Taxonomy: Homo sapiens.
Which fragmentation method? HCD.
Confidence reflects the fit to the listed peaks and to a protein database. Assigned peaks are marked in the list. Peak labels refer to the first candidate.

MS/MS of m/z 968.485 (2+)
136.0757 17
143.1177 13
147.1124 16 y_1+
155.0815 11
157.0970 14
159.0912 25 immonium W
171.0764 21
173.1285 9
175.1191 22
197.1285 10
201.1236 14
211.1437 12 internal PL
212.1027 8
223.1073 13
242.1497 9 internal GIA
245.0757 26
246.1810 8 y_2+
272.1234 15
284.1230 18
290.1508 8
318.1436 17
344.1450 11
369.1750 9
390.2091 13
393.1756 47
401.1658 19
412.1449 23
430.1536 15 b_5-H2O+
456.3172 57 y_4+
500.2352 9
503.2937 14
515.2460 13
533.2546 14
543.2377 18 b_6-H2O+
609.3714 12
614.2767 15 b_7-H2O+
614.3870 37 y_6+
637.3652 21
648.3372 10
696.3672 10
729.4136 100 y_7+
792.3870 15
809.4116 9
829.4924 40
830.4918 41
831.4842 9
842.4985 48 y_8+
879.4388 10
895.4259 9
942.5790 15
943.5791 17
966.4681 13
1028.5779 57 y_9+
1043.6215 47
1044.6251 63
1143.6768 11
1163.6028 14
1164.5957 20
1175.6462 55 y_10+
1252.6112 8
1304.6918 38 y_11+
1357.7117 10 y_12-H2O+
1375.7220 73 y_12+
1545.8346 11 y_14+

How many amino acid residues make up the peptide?
The peptide has 18 residues.

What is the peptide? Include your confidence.
  ESSSGIAEFWIN[Deamidated]GTPLVK (confident, 99%)